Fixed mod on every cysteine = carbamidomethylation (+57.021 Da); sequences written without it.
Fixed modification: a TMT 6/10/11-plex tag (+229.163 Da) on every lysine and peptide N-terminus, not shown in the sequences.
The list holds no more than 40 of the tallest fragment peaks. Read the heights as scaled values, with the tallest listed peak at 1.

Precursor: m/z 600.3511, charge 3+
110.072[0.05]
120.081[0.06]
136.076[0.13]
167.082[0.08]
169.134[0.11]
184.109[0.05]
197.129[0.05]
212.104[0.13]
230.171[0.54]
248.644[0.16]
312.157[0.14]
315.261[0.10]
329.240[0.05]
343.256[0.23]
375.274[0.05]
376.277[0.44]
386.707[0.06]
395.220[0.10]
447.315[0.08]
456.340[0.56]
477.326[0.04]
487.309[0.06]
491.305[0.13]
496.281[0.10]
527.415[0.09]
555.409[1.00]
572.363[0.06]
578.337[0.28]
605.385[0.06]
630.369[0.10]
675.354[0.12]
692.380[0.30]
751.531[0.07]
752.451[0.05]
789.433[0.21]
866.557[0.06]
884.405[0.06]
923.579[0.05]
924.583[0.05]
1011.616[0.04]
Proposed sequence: ILVPVDGSPNSDK (prob. 99%)
Modifications: only the fixed ones
Molecular formula: C74[13C]8H137N17[15N]2O25
Calculated monoisotopic mass: 1798.0242 Da
Bonds covered: 11 of 12
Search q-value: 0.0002
Protein: UspA domain protein (Dhaf_0870, B8FX47)
Residues: 4-16
Neutral mass: 1798.031 Da
Assignments:
ion	m/z
b3	555.409
b2	456.340
cleaved tag	230.171
y1	376.277
y4	692.380
y3	578.337
b1	343.256
y5	789.433
internal PVD	312.157
y2	491.305
internal PN	212.104
y4-NH3	675.354
internal VP-CO	169.134
y5²⁺	395.220
a1	315.261
a3	527.415
b5	751.531
y5-NH3²⁺	386.707
b6	866.557
b7 M+1	924.583
b7	923.579
internal PN-CO	184.109
internal VP	197.129

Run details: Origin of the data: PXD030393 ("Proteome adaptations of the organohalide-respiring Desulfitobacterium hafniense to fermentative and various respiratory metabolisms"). Sample organism: Desulfitobacterium hafniense DCB-2. Experimental condition: strain: DCB-2; material: cells; extract: OFF-Gel peptide fraction; fraction: 02. Protein digestion was performed with trypsin. Note that the data were acquired on Orbitrap Fusion Lumos with HCD fragmentation.